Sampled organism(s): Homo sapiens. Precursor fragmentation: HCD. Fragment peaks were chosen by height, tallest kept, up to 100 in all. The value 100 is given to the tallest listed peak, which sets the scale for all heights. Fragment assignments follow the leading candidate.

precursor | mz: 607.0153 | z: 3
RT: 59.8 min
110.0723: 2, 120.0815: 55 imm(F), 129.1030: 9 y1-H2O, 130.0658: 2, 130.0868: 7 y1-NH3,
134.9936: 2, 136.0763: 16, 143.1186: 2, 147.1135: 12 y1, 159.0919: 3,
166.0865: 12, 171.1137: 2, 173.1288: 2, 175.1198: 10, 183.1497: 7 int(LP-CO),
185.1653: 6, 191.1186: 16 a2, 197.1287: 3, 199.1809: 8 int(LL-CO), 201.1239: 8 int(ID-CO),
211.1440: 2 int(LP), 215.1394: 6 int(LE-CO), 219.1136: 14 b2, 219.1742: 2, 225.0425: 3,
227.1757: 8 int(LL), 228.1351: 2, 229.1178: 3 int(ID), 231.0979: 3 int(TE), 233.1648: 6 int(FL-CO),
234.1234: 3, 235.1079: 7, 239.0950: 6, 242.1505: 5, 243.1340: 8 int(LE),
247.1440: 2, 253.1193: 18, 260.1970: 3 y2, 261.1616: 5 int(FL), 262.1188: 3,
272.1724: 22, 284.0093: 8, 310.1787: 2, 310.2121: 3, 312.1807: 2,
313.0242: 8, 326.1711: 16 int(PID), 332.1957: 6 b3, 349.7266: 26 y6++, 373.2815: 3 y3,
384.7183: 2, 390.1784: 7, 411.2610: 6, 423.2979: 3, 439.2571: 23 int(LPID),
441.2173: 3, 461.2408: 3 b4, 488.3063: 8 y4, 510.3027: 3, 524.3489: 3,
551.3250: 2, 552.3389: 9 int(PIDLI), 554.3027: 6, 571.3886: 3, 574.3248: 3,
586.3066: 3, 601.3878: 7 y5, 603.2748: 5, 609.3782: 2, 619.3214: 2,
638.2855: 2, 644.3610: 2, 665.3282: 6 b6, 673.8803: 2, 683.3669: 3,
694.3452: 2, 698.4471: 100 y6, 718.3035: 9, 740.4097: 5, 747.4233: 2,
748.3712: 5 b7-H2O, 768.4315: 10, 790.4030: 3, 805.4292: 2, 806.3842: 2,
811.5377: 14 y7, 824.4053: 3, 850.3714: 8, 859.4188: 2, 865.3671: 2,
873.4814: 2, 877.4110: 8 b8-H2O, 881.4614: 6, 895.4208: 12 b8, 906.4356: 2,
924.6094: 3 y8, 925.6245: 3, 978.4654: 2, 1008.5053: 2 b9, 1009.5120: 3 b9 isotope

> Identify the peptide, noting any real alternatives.
AFLEGFTELLPIDLIK
Match confidence: very high, 99%
Could also be: none

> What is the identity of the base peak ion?
Assignment for m/z 698.4471: y6, i.e. the last 6 residues (PIDLIK), charge 1+.

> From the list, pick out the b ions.
b2, b3, b4, b6, b8 and b9.